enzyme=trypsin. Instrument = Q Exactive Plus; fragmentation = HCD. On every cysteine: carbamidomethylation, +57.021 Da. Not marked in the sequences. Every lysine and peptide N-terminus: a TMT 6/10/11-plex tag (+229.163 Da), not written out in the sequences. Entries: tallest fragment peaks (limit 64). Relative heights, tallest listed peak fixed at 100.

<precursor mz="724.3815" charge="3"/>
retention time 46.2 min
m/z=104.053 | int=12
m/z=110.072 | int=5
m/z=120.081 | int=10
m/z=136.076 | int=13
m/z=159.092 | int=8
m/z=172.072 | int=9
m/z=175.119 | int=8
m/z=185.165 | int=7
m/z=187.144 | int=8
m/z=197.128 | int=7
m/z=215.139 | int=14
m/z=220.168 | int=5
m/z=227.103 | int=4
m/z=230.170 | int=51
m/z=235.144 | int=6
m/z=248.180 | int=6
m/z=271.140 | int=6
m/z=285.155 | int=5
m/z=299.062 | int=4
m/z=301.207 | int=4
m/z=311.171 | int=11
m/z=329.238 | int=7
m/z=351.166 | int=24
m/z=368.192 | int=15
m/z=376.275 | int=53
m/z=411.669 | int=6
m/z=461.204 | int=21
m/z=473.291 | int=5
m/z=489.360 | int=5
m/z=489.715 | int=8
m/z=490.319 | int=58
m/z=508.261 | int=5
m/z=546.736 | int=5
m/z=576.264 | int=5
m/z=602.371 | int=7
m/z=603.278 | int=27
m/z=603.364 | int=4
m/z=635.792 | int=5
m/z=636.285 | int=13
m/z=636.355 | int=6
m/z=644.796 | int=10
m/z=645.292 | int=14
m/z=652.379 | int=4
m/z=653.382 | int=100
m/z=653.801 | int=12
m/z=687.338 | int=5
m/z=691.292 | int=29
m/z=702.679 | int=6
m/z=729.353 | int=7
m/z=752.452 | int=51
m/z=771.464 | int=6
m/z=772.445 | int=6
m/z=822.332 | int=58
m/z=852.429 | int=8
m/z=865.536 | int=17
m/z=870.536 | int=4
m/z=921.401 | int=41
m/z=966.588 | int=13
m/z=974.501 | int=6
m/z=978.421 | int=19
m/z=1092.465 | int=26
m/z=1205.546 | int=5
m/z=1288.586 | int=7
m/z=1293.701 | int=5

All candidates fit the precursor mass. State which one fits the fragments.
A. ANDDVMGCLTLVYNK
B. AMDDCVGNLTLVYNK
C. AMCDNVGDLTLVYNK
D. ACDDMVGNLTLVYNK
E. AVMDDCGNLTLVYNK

The answer is D.

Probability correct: 99%
Ion assignments:
104.053 → imm. M
136.076 → imm. Y
172.072 → internal GN
187.144 → internal LT-CO
197.128 → internal LT-H2O
215.139 → internal LT
230.170 → cleaved tag
271.140 → internal VGN
285.155 → internal GNL
301.207 → b1
376.275 → y1
473.291 → y2-NH3
490.319 → y2
576.264 → b3
636.355 → y3-NH3
653.382 → y3
691.292 → b4
752.452 → y4
822.332 → b5
865.536 → y5
921.401 → b6
966.588 → y6
978.421 → b7
1092.465 → b8
1205.546 → b9
1288.586 → b10-H2O